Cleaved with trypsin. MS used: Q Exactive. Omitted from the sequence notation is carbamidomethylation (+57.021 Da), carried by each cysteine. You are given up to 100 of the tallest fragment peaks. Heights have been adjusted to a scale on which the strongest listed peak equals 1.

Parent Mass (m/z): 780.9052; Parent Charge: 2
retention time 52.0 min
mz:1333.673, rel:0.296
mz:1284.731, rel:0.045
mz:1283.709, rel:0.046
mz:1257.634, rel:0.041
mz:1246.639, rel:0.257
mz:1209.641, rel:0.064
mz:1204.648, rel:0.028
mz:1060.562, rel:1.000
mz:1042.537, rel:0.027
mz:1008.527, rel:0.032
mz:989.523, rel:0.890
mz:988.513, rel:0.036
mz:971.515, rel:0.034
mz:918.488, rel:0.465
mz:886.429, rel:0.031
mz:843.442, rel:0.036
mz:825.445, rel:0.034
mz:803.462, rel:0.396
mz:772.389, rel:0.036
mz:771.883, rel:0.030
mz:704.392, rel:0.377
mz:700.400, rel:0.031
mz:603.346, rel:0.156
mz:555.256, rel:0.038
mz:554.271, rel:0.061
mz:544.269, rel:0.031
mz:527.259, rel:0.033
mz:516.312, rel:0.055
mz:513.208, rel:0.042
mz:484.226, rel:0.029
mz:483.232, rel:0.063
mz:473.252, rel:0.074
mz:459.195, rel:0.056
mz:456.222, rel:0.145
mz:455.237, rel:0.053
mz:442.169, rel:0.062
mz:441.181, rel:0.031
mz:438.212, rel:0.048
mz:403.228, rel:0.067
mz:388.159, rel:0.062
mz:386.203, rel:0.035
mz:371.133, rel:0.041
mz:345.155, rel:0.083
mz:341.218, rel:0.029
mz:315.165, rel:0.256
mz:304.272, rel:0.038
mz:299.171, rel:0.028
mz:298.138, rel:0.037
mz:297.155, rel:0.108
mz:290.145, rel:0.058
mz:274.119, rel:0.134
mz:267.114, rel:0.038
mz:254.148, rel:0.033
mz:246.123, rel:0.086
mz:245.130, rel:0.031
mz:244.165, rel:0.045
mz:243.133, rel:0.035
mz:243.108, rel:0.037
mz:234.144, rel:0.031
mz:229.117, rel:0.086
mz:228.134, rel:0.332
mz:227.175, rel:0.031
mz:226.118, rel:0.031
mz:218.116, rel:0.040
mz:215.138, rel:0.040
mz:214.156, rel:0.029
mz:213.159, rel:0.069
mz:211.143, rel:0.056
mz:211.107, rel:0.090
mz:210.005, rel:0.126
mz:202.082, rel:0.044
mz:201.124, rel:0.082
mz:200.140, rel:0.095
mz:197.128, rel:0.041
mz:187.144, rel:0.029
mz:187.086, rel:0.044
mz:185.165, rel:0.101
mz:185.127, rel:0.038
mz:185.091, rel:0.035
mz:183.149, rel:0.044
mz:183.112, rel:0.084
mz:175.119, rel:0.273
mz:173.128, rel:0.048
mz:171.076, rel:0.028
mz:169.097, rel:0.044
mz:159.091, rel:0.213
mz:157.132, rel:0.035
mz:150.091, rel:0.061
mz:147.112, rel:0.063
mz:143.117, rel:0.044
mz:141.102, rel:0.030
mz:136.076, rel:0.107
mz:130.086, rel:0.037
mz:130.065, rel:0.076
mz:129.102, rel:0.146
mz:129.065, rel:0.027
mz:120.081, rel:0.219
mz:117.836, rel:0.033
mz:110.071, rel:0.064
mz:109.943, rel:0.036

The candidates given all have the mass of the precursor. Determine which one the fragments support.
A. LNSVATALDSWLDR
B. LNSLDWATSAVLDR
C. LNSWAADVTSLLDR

C fits best.

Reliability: 99%
Interpreted peaks: 1060.562 y10, 989.523 y9, 918.488 y8, 803.462 y7, 704.392 y6, 228.134 b2, 1333.673 y12, 175.119 y1, 1246.639 y11, 315.165 b3, 159.091 Imm-W, 603.346 y5, 274.119 int SW, 297.155 b3-H2O, 200.140 a2, 211.107 b2-NH3, 229.117 int LD, 246.123 int SW-CO, 183.112 int VT-H2O, 345.155 int SWA, 201.124 int VT, 403.228 y3, 483.232 b4-H2O, 388.159 int NSW, 554.271 b5-H2O, 290.145 y2, 459.195 int NSWA, 516.312 y4, 173.128 int VT-CO, 202.082 int NS, 555.256 b5-NH3, 298.138 b3-NH3, 772.389 p-NH3^2, 386.203 y3-NH3, 971.515 y9-H2O, 227.175 int LL